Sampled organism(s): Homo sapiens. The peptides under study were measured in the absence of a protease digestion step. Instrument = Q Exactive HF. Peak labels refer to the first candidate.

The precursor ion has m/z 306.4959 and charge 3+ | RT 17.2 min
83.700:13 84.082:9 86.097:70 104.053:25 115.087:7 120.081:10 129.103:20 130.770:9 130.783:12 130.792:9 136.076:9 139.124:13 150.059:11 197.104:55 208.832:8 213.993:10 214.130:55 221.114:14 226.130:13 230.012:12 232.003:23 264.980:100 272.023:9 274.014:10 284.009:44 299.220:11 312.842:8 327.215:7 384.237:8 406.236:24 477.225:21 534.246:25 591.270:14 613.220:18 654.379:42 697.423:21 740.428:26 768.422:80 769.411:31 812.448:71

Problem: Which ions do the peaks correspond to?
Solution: 86.097 (imm(L/I)) | 104.053 (imm(M)) | 150.059 (y1+) | 197.104 (b2-NH3+) | 214.130 (b2+) | 299.220 (a3+) | 327.215 (b3+) | 384.237 (b4+) | 477.225 (y4+) | 534.246 (y5+) | 591.270 (y6+) | 654.379 (b7+) | 740.428 (a8+) | 768.422 (b8+)

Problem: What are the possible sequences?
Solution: GRIGGGRNM
How sure: 0.90
Also possible: GRLGGGGGRM, probability 0.05

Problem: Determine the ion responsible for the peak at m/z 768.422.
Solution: m/z 768.422 = b8+; the first 8 residues (GRIGGGRN), charge 1+.

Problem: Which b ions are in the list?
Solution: b2, b3, b4, b7 and b8.

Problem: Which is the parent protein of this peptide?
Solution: Prostaglandin G/H synthase 1 (PTGS1, P23219), residues 431 to 439.

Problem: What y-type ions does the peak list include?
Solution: y1, y4, y5 and y6.